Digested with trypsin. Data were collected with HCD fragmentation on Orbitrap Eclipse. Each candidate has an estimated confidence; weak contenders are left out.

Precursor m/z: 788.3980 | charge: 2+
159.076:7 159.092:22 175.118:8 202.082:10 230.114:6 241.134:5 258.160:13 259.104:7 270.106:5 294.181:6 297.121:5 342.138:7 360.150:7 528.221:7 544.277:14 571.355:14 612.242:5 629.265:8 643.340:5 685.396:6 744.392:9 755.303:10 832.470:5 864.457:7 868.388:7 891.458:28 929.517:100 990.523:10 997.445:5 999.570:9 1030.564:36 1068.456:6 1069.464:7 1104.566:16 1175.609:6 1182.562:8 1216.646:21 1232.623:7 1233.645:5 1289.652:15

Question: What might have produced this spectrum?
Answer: SNGTWTPFNPVTVR
Reliability: 0.99

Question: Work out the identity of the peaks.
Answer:
159.076	internal GT
159.092	imm(W)
175.118	y1
202.082	b2
259.104	b3
342.138	b4-H2O
360.150	b4
528.221	b5-H2O
571.355	y5
629.265	b6-H2O
685.396	y6
832.470	y7
929.517	y8
1030.564	y9
1216.646	y10

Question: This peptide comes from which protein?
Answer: Programmed cell death protein 6 (Pdcd6, A0A8C2LMF5), residues 53 to 66.

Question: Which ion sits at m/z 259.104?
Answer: m/z 259.104 = b3; the first 3 residues (SNG), charge 1+.